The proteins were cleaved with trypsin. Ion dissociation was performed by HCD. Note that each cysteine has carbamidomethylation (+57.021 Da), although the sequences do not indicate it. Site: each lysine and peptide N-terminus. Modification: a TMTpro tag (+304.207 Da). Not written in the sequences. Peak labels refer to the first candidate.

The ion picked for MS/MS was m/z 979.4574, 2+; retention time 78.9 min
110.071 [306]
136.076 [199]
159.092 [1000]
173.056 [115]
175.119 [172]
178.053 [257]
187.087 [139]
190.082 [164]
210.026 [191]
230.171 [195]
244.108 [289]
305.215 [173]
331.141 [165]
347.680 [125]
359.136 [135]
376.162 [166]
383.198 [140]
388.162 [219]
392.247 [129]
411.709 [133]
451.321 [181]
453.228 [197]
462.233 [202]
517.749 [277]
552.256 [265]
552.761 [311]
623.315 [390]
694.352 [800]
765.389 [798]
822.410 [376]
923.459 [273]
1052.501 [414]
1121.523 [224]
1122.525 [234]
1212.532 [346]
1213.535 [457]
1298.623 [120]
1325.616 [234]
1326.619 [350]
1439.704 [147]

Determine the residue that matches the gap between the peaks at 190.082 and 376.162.
Subtraction gives 186.080, which matches the residue mass of tryptophan (W) (186.079).

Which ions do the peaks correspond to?
159.092 is W immonium, 173.056 is y2-NH3, 190.082 is y2, 244.108 is internal-GW, 305.215 is whole tag, 331.141 is internal-SGW, 359.136 is y3-NH3, 376.162 is y3, 388.162 is internal-SGWG, 392.247 is b1, 623.315 is b3, 694.352 is b4, 765.389 is b5, 822.410 is b6, 923.459 is b7, 1052.501 is b8, 1212.532 is b9, 1213.535 is b9+i, 1325.616 is b10, 1326.619 is b10+i

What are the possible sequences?
SCAAAGTECLISGWGN
Probability: 99%
Not ruled out: none

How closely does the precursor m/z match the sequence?
Error in ppm: +0.4 (calculated m/z 979.4570).

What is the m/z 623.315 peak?
Assignment for m/z 623.315: b3, i.e. the first 3 residues (SCA), charge 1+.